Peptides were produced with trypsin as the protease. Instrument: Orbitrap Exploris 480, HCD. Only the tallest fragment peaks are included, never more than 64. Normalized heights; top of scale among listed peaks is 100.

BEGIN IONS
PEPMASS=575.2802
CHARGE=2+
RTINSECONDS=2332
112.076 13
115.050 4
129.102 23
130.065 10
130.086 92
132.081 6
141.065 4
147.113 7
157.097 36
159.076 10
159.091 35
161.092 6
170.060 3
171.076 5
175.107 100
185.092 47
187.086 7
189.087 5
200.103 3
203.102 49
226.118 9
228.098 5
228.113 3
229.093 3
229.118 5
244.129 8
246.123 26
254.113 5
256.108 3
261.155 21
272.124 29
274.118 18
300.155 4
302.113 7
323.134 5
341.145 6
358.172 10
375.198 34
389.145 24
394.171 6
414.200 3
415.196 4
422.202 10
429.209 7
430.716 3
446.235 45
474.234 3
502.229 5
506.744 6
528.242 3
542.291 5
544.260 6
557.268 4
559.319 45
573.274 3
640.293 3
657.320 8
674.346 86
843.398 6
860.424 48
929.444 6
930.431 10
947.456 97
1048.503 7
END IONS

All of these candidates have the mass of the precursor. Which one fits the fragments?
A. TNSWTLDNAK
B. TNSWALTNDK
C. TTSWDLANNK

C, which is TTSWDLANNK.

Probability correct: 99%
Annotated peaks: 129.102 -> y1-H2O, 130.086 -> y1-NH3, 147.113 -> y1, 159.091 -> imm(W), 161.092 -> TS-CO internal, 171.076 -> TS-H2O internal, 175.107 -> a2, 185.092 -> b2-H2O, 189.087 -> TS internal, 203.102 -> b2, 229.093 -> NN internal, 229.118 -> DL internal, 244.129 -> y2-NH3, 246.123 -> SW-CO internal, 256.108 -> SW-H2O internal, 261.155 -> y2, 272.124 -> b3-H2O, 274.118 -> SW internal, 300.155 -> DLA internal, 302.113 -> WD internal, 358.172 -> y3-NH3, 375.198 -> y3, 389.145 -> SWD internal, 414.200 -> DLAN internal, 415.196 -> WDL internal, 422.202 -> y7-NH3++, 429.209 -> y4-NH3, 430.716 -> y7++, 446.235 -> y4, 474.234 -> y8++, 502.229 -> SWDL internal, 542.291 -> y5-NH3, 559.319 -> y5, 657.320 -> y6-NH3, 674.346 -> y6, 843.398 -> y7-NH3, 860.424 -> y7, 929.444 -> y8-H2O, 930.431 -> y8-NH3, 947.456 -> y8, 1048.503 -> y9